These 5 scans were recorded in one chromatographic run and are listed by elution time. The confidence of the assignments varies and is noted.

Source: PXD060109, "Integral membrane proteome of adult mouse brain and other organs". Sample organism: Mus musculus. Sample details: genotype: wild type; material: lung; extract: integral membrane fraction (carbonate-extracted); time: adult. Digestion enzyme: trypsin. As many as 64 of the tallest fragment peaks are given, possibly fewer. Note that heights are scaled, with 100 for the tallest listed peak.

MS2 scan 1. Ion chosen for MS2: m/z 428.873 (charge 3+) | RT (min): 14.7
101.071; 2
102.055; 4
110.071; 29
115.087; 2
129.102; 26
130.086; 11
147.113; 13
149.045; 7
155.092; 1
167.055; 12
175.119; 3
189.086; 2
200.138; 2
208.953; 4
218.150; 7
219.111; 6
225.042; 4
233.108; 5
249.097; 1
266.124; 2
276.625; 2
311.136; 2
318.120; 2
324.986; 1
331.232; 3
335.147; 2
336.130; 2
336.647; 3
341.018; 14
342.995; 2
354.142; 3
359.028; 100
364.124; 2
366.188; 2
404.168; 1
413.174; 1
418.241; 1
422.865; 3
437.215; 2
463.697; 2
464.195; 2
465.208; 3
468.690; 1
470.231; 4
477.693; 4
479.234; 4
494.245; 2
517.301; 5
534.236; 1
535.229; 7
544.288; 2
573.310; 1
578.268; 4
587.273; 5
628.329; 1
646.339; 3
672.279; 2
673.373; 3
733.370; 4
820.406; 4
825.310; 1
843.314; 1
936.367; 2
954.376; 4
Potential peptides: unassigned

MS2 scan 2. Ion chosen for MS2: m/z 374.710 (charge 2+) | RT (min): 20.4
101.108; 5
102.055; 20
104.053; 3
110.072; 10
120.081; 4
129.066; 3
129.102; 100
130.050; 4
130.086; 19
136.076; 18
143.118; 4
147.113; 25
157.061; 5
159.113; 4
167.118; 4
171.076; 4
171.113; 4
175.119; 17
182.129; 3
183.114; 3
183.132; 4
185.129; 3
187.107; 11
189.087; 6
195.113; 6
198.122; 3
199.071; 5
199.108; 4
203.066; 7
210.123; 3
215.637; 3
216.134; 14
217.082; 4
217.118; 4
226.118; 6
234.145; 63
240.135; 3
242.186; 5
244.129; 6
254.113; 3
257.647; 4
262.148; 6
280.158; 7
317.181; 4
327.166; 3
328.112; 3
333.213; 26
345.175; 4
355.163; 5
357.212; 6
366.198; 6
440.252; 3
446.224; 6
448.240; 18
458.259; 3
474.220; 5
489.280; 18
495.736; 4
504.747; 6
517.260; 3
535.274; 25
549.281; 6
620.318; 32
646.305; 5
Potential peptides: {"KALGGM[Oxidation]R": "leaning"}
Interpreted peaks: 101.108 = a_1, 104.053 = imm. M, 175.119 = y_1, 182.129 = b_2-H2O, 183.114 = b_2-NH3, 366.198 = precursor-NH3²⁺, 549.281 = y_5, 620.318 = y_6
Likely also present: LKDTESDVSK [z=3] - 147.113 = y_1, 234.145 = y_2, 242.186 = b_2, 333.213 = y_3, 357.212 = b_3, 448.240 = y_4, 458.259 = b_4, 535.274 = y_5

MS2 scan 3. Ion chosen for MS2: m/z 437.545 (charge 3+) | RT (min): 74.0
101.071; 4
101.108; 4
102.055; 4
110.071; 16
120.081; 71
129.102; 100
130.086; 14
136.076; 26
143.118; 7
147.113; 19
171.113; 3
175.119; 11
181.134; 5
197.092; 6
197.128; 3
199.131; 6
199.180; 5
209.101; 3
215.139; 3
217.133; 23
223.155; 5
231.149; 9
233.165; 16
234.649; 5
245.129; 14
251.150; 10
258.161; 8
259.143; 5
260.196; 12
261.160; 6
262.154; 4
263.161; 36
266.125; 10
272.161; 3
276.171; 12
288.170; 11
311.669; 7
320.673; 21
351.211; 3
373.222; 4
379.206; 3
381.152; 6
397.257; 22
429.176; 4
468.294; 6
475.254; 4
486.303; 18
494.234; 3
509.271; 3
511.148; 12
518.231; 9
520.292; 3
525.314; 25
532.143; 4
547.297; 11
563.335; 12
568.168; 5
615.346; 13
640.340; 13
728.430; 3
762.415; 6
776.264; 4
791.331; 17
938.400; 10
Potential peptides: none found

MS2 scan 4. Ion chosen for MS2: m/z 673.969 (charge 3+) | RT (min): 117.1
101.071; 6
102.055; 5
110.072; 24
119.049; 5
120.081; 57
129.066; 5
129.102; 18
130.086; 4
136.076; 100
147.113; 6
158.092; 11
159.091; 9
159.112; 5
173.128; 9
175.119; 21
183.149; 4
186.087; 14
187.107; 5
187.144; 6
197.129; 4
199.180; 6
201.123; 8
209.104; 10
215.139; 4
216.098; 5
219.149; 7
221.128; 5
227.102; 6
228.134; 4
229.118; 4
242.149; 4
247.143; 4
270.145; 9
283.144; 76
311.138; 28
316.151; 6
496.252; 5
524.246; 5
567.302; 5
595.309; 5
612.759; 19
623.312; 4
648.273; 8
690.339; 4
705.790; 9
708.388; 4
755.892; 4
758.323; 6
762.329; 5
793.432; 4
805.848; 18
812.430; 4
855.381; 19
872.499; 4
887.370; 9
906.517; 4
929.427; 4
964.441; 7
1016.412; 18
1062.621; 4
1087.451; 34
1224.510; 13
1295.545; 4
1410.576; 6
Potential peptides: no peptide assigned

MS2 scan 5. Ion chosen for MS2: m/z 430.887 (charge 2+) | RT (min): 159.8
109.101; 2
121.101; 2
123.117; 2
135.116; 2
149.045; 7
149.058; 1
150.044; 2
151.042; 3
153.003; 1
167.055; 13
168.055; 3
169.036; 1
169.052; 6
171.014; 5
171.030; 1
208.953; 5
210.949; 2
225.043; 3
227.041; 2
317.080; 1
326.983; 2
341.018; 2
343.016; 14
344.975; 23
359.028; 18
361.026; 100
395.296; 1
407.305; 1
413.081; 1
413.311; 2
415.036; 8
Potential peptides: not identified